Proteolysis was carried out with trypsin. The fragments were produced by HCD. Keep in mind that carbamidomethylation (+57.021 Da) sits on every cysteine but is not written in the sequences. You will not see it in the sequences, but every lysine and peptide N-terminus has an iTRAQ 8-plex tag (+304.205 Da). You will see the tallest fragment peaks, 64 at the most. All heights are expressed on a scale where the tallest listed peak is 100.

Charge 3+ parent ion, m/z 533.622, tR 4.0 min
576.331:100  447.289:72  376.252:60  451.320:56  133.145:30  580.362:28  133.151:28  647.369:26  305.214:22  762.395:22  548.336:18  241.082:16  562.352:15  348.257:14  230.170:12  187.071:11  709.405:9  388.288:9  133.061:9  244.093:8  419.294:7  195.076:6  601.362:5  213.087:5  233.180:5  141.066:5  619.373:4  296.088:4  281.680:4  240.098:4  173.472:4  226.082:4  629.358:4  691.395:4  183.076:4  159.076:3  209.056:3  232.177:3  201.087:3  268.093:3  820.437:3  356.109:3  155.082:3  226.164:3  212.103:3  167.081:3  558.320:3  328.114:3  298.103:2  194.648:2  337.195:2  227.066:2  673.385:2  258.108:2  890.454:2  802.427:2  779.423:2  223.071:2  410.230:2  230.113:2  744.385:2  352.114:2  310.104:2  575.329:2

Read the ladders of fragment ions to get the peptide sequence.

At charge 3+, a precursor m/z of 533.622 gives a neutral mass of 1597.844 Da.

For the y series, read from the C-terminus and start from water plus a proton (19.018):
y1 451.320: +432.302 = K(+304.21)
y2 580.362: +129.042 = E
y3 709.405: +129.043 = E
The gap from the last y ion to the whole peptide (MH+) is 889.45, which corresponds to a gap (residues unknown)

Starting from a proton (1.007), the b series reads from the N-terminus:
b1 376.252: +375.245 = A with the terminal +304.21
b2 447.289: +71.037 = A
b3 576.331: +129.042 = E
b4 647.369: +71.038 = A
b5 762.395: +115.026 = D
b6 890.454: +128.059 = Q
From the last b ion to the whole peptide (MH+ - H2O): 690.39 = a gap (residues unknown)

The matched peptide is AAEADQEEK, calculated mass 1597.841 Da.

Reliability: 99%
Fragment annotation: int. AD-CO (159.076) | int. AE-H2O (183.076) | int. AD (187.071) | int. AE (201.087) | y1 2+ (226.164) | int. QE-CO (230.113) | int. QE-H2O (240.098) | int. DQ (244.093) | int. QE (258.108) | y2-H2O 2+ (281.680) | intact tag (305.214) | a1 (348.257) | b1 (376.252) | y4-H2O 2+ (410.230) | a2 (419.294) | b2 (447.289) | y1 (451.320) | a3 (548.336) | b3-H2O (558.320) | y2-H2O (562.352) | b3 (576.331) | y2 (580.362) | a4 (619.373) | b4-H2O (629.358) | b4 (647.369) | y3-H2O (691.395) | y3 (709.405) | b5-H2O (744.385) | b5 (762.395) | y4-NH3 (820.437) | b6 (890.454)